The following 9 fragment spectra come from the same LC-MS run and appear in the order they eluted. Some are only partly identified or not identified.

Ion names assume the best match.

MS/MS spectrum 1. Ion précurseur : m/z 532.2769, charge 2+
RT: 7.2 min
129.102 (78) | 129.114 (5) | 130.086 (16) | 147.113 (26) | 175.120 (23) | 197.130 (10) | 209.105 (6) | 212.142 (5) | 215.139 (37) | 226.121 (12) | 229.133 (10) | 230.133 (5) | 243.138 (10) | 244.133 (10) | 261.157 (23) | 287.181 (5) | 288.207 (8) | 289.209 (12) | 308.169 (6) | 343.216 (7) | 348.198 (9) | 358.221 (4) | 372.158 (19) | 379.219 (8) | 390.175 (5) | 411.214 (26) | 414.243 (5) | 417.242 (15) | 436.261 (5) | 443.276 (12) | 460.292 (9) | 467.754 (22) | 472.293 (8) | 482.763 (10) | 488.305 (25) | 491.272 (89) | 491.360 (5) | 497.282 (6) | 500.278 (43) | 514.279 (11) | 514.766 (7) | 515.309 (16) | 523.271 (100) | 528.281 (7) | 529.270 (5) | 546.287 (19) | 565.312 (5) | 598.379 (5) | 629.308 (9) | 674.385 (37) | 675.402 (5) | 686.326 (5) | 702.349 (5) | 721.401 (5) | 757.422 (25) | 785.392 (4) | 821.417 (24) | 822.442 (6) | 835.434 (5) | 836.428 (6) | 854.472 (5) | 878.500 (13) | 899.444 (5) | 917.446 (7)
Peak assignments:
y1-H2O: 129.10
y1-NH3: 130.09
y1: 147.11
a2: 215.14
b2: 243.14
y2-NH3: 244.13
y2: 261.16
b3-H2O: 372.16
b3: 390.18
y7²⁺: 411.21
y4: 417.24
y8²⁺: 467.75
precursor-CH4SO²⁺: 500.28
precursor-H2O²⁺: 523.27
y5-H2O: 528.28
y5-NH3: 529.27
y5: 546.29
b5-H2O: 629.31
y6: 674.39
b6-H2O: 686.33
y7-CH4SO: 757.42
b7-H2O: 785.39
y7: 821.42
b8-H2O: 899.44
b8: 917.45
Likeliest peptide: ELM[+15.9949]KEGVNK
Chance of being right: 99%
PTMs: oxidation on M3

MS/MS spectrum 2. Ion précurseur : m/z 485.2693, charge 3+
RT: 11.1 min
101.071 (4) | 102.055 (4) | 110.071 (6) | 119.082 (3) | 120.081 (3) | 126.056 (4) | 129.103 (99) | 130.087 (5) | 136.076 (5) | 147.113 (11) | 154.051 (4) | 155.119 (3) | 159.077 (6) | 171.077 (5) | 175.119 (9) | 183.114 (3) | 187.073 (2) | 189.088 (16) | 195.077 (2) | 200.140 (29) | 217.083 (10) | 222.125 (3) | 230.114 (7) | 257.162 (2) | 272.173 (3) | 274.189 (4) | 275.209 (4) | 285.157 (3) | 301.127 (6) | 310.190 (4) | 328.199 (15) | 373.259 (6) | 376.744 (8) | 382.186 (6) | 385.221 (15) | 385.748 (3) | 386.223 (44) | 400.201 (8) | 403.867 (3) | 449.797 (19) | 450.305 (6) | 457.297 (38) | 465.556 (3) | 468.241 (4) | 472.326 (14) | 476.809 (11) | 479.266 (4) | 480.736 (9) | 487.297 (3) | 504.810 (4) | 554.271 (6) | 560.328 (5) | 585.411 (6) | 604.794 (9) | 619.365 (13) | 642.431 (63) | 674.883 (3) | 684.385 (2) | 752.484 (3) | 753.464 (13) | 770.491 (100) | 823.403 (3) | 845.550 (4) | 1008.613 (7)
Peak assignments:
Imm-Q: 101.07
Imm-E: 102.06
y1-H2O: 129.10
y1-NH3: 130.09
Imm-Y: 136.08
y1: 147.11
a2: 189.09
b2: 217.08
y2: 275.21
precursor-H2O³⁺: 479.27
y8²⁺: 504.81
y9-NH3²⁺: 560.33
y10²⁺: 619.37
y11-H2O²⁺: 674.88
y7: 845.55
y8: 1008.61
Likeliest peptide: SETQYSKELIKK
Chance of being right: 90%
PTMs: none
Likely co-fragmented peptide: AKQGIVVVR (2+), giving y1 175.12, b2 200.14, y2 274.19, b3 328.20, y3 373.26, b4 385.22, y4 472.33, y5 585.41, y6 642.43, y7 770.49

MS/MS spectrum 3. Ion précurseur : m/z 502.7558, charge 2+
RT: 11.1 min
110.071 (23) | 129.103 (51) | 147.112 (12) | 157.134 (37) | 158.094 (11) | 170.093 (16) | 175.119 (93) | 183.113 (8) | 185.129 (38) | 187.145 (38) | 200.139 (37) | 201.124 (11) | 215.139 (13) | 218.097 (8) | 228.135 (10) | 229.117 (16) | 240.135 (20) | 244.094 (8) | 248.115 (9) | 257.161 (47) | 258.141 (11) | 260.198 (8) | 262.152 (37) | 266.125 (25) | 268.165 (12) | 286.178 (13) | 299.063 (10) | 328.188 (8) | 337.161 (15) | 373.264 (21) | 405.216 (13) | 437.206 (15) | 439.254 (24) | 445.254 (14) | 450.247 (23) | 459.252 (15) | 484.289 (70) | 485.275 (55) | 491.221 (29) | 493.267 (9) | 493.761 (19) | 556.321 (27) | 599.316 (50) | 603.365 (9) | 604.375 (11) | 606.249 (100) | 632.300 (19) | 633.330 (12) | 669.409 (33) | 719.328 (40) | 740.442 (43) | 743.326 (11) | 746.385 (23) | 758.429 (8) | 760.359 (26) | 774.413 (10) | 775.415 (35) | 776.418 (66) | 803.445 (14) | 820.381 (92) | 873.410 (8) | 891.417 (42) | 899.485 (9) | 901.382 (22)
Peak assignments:
a2: 157.13
y1-NH3: 158.09
y1: 175.12
b2: 185.13
y2: 262.15
b3-H2O: 268.17
b3: 286.18
y8-H2O²⁺: 437.21
y4: 491.22
y5: 606.25
y6: 719.33
y7: 820.38
y8-H2O: 873.41
y8: 891.42
Likeliest peptide: LATIDNDSR
Chance of being right: 99%
PTMs: none

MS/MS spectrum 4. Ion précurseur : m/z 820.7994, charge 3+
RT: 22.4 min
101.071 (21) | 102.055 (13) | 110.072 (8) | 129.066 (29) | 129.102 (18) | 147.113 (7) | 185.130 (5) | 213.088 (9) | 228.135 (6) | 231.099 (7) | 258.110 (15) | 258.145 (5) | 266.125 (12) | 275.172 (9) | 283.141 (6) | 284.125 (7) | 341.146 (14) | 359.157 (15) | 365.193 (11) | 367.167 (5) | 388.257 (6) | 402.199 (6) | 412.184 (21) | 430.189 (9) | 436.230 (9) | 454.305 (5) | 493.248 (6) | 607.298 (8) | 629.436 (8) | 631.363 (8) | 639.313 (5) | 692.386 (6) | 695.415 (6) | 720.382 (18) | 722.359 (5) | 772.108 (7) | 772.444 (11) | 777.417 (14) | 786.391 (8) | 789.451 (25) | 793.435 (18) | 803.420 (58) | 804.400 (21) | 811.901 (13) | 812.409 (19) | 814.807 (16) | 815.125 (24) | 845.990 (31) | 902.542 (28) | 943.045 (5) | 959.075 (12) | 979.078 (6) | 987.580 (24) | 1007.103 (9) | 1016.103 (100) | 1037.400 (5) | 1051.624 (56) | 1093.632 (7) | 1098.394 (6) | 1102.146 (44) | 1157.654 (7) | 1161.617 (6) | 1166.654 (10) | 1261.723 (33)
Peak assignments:
a2: 101.07
Imm-E: 102.06
b2: 129.07
y1-H2O: 129.10
y1: 147.11
internal ET-H2O: 213.09
internal GGL: 228.14
internal ET: 231.10
b3: 258.11
y2-NH3: 258.15
y2: 275.17
b4-H2O: 341.15
b4: 359.16
y3: 388.26
a5: 402.20
b5-H2O: 412.18
b5: 430.19
y5: 629.44
y10²⁺: 631.36
b8-H2O: 639.31
y11²⁺: 695.42
b16-NH3²⁺: 786.39
y13²⁺: 789.45
precursor-H2O³⁺: 814.81
precursor-NH3³⁺: 815.13
y14²⁺: 845.99
y15²⁺: 902.54
y16²⁺: 959.08
y17-NH3²⁺: 979.08
y17²⁺: 987.58
y18-H2O²⁺: 1007.10
y18²⁺: 1016.10
y19²⁺: 1051.62
y20-NH3²⁺: 1093.63
y20²⁺: 1102.15
b22²⁺: 1157.65
y21²⁺: 1166.65
y10: 1261.72
Likeliest peptide: GAETAGGLLISTKPEYKDKLIQK
Chance of being right: 99%
PTMs: none

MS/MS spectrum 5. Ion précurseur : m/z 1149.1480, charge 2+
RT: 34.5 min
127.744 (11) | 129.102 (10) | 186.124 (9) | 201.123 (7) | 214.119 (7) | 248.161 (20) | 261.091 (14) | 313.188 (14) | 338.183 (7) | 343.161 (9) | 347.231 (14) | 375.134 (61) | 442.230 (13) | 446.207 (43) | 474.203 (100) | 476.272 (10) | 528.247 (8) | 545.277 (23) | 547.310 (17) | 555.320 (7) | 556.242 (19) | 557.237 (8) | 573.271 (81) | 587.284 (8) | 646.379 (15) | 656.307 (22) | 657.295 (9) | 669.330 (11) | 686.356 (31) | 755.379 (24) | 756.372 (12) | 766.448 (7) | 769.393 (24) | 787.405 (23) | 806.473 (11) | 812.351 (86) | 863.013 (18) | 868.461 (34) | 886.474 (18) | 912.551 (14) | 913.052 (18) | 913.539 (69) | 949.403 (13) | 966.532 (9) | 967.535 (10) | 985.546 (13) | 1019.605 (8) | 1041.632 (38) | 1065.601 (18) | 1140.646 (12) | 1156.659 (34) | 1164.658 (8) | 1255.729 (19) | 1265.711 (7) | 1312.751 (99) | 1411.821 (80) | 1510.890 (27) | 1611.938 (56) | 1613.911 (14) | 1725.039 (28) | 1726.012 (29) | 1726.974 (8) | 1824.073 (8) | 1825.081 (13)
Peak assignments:
y1-H2O: 129.10
internal NV-CO: 186.12
internal TV: 201.12
internal NV: 214.12
y2: 248.16
b2: 261.09
internal NVV: 313.19
internal ENV: 343.16
y3: 347.23
b3: 375.13
internal ENVV: 442.23
a4: 446.21
b4: 474.20
y4: 476.27
a5: 545.28
y5: 547.31
b5-NH3: 556.24
b5: 573.27
y6: 646.38
b6-NH3: 669.33
b6: 686.36
b7-H2O: 769.39
b7: 787.41
y16²⁺: 806.47
y17²⁺: 863.01
b8-H2O: 868.46
b8: 886.47
y18²⁺: 912.55
y18²⁺ isotope: 913.05
y9: 913.54
b9-H2O: 967.54
b9: 985.55
y10: 1041.63
y11: 1156.66
y12: 1255.73
y13: 1312.75
y14: 1411.82
y15: 1510.89
y16: 1611.94
y18: 1824.07
y18 isotope: 1825.08
Likeliest peptide: MENVVITVVGVDKPGIVAEVTK
Chance of being right: 99%
PTMs: none

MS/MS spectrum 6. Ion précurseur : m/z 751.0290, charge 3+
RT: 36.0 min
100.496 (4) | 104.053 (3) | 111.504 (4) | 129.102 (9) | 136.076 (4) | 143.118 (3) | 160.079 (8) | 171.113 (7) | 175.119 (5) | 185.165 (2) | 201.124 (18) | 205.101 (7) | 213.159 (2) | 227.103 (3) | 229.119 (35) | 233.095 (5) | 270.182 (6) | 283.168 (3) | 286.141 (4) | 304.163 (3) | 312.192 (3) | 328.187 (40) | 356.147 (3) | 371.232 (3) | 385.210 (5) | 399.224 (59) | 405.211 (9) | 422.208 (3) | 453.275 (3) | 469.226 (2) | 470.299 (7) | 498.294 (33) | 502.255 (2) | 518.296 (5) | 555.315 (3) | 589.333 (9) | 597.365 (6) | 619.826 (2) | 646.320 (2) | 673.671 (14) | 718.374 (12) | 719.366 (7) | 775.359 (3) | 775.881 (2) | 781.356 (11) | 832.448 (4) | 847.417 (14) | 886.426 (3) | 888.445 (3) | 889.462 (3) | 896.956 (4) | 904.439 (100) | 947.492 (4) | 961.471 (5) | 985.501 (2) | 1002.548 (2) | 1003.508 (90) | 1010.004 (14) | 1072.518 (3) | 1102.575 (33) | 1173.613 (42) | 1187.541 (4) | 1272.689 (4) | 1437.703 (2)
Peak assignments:
Imm-M: 104.05
y1-H2O: 129.10
Imm-Y: 136.08
a2: 205.10
b2: 233.10
y4: 422.21
y17³⁺: 673.67
y13²⁺: 775.88
y7: 781.36
y15-NH3²⁺: 888.45
y15²⁺: 896.96
y16²⁺: 961.47
y17²⁺: 1010.00
y9: 1072.52
y10: 1187.54
y12: 1437.70
Likeliest peptide: MTPEEILHIDYKPFDMSGK
Chance of being right: 90%
PTMs: none
Likely co-fragmented peptide: DLVAVVGEEALTER (2+), giving y1 175.12, b2 229.12, y2 304.16, b3 328.19, b4 399.22, y3 405.21, b5 498.29, y4 518.30, y5 589.33, b6 597.37, y6 718.37, y7 847.42, y8 904.44, y9 1003.51, y10 1102.58, y11 1173.61, y12 1272.69

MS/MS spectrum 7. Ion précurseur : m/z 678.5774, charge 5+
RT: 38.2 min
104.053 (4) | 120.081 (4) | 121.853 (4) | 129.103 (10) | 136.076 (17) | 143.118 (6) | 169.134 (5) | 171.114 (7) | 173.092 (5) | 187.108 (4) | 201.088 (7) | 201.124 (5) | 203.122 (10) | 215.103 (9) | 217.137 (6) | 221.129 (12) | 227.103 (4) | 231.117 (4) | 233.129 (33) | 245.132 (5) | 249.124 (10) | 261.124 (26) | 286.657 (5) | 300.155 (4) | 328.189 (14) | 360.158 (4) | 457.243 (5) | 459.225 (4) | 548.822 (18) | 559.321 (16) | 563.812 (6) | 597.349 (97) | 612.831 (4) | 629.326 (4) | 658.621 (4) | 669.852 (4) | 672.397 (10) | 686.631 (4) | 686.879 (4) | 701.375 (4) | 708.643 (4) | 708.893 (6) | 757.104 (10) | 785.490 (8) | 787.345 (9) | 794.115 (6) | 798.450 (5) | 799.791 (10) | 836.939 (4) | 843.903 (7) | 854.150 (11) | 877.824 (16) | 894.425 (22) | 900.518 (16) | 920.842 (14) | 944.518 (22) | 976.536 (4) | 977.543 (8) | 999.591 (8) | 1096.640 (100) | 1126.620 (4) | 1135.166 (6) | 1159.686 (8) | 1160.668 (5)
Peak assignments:
Imm-M: 104.05
y1-H2O: 129.10
Imm-Y: 136.08
a2: 187.11
b2: 215.10
internal VAE: 300.16
b3: 328.19
internal DLM: 360.16
b4: 459.23
b6: 629.33
y21³⁺: 757.10
y22³⁺: 799.79
y23³⁺: 854.15
y24³⁺: 877.82
y25³⁺: 920.84
y26³⁺: 944.52
y27³⁺: 977.54
y18²⁺: 999.59
y21²⁺: 1135.17
y10: 1159.69
Likeliest peptide: VDLMVAEAYQGDVGKGIVRIDPLTMEKLSLK
Chance of being right: 90%
PTMs: none

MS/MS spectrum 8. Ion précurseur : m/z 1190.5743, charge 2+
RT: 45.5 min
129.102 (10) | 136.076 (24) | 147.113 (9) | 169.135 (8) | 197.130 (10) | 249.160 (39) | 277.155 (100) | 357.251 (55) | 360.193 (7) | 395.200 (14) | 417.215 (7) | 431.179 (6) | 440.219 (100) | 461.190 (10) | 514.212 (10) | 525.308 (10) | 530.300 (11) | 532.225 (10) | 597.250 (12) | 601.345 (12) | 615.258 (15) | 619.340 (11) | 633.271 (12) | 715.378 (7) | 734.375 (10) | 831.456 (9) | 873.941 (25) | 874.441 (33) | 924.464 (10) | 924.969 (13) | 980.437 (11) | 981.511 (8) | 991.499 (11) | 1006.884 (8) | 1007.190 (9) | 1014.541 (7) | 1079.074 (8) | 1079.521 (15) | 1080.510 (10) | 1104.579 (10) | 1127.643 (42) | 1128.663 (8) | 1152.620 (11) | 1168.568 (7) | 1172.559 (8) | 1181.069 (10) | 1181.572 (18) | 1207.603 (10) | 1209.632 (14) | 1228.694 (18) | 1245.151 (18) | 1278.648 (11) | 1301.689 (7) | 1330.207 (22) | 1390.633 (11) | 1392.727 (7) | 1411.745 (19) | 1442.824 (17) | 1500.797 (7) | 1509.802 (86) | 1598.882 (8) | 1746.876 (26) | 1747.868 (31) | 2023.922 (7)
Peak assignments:
y1-H2O: 129.10
y1: 147.11
y3: 357.25
internal TEEA: 431.18
b4: 461.19
b5-H2O: 514.21
b5: 532.23
y5-H2O: 601.35
b6-H2O: 615.26
y5: 619.34
b6: 633.27
y6: 734.38
y15²⁺: 873.94
y15²⁺ isotope: 874.44
y16²⁺: 924.46
y16²⁺ isotope: 924.97
y8: 980.44
y9: 1079.52
y19-NH3²⁺: 1080.51
precursor-H2O²⁺: 1181.07
precursor-NH3²⁺: 1181.57
y10: 1207.60
y11: 1278.65
y15: 1746.88
y15 isotope: 1747.87
Likeliest peptide: TTEEATPEEIAKVMDDFDPLK isolated at M+1
Chance of being right: 90%
PTMs: none
Likely co-fragmented peptide: IYYIPVYGLANFEINSDGVTLTPAKTENVQIK (3+), giving b2 277.16, b3 440.22, y7 831.46, y10 1127.64, y11 1228.69, y13 1442.82

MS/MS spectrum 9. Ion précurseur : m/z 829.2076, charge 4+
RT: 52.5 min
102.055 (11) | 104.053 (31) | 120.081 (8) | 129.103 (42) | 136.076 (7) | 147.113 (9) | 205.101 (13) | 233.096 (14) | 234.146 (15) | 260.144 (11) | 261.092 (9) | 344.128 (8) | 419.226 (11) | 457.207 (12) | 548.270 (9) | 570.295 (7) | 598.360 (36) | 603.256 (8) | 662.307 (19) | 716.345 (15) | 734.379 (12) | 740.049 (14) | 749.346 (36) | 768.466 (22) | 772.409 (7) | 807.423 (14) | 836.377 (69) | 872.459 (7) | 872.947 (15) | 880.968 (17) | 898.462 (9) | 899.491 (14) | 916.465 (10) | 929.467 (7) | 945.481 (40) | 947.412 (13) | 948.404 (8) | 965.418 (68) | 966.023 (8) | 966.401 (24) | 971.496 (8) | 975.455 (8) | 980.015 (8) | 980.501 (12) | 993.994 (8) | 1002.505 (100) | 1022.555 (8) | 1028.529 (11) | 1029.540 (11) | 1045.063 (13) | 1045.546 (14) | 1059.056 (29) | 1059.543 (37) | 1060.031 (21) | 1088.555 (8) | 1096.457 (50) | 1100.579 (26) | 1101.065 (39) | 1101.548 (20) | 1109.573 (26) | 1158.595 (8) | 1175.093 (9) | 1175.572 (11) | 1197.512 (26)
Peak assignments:
Imm-E: 102.06
Imm-M: 104.05
y1-H2O: 129.10
y1: 147.11
y11-H2O²⁺: 570.30
y6: 598.36
y8: 768.47
y18-NH3²⁺: 898.46
y9: 899.49
b20²⁺: 966.02
b21²⁺: 1022.56
y10: 1028.53
Likeliest peptide: IKPEIAVIGPESPLGVGASDLLEEMGIPTVGPK
Chance of being right: 60%
Likely co-fragmented peptide: KMPMDIISLEVERAFENITMESSNENASK (4+), giving y2 234.15, b2 260.14, y4 419.23, b5 603.26, y6 662.31, b6 716.35, b8 916.47, y9 965.42, b9 1029.54, y10 1096.46

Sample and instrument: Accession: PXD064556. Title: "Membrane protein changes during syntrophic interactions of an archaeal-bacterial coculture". The study covers Nitratidesulfovibrio vulgaris str. Hildenborough and Methanococcus maripaludis S2. Stationary-phase cells pelleted, washed, sonicated in Tris; 100 µg protein reduced, alkylated and trypsin-digested by protein aggregation capture; peptides analysed by EASY nanoLC1000 with Orbitrap Exploris 480 MS/MS, label-free. The peptides result from digestion with trypsin. Instrument and fragmentation method: Orbitrap Exploris 480, HCD.